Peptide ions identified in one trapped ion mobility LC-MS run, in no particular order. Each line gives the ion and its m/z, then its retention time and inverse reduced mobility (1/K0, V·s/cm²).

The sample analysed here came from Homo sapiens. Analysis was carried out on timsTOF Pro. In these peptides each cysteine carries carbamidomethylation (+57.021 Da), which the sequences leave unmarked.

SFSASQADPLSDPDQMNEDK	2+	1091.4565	53.8	1.182
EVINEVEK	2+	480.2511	27.0	0.850
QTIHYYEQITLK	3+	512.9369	47.6	0.827
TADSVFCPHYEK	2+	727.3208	35.0	0.970
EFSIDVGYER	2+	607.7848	56.3	0.921
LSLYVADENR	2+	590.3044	46.7	0.904
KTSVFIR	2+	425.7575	20.4	0.802
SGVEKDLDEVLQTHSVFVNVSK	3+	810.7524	72.3	0.986
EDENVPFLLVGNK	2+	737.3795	72.4	1.009
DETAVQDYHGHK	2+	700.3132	14.3	0.957
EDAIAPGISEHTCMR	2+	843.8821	40.2	1.067
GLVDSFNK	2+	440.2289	39.4	0.784
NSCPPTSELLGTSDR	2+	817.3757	44.9	1.035
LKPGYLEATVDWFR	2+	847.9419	75.8	1.095
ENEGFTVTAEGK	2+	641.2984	34.4	0.932
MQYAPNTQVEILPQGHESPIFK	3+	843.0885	67.7	0.969
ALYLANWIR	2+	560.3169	74.9	0.902
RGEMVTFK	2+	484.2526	24.6	0.820